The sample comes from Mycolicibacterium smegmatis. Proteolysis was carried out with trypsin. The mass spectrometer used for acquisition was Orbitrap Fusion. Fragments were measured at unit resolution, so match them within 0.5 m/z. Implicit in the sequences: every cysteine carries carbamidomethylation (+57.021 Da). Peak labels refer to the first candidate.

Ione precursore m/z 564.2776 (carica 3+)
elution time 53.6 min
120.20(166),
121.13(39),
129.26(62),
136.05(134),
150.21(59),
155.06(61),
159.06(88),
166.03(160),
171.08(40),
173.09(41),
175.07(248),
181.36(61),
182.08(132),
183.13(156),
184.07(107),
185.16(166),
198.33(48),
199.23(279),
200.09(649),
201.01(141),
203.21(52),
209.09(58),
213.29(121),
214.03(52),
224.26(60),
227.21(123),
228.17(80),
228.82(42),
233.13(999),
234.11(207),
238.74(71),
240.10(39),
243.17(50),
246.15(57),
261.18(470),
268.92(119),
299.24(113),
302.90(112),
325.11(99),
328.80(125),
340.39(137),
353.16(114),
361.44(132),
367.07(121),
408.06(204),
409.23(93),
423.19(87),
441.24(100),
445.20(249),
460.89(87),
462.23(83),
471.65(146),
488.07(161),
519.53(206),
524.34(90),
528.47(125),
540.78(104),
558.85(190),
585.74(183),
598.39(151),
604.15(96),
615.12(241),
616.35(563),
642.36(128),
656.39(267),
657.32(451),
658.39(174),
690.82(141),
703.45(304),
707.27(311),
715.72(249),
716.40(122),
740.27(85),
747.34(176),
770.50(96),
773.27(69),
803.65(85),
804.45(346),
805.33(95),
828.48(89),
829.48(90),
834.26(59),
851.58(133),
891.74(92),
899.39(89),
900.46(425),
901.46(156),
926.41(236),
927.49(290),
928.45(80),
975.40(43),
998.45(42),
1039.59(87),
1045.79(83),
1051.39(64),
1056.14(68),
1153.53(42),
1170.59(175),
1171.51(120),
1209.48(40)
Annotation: 175.07 y1 +R, 445.20 y4 +AAQ, 703.45 y6 +EE, 804.45 y7 +T, 998.45 y9 +GH, 528.47 y10++ +G, 1170.59 y11 +D, 585.74 y11++, 642.36 y12++ +I, 715.72 y13++ +F, 261.18 b2 +FL, 408.06 b3 +F, 1153.53 y11-NH3, 243.17 b2-H2O, 233.13 a2, 120.20 Imm-F, 805.33 y7 iso1, 1171.51 y11 iso1
Interpretation: FLFIDGGHTEEAAQR
Posterior probability: 0.99
Competing matches: none found
Modifications: none; Molecular formula: C75H111N21O24; Theoretical neutral mass: 1689.8111 Da; Precursor error: -0.1 ppm; Backbone bonds with an ion: 9 of 14; Observed mass: 1689.811 Da; Order taken from the database: F1-L2, G7-H8, A12-Q14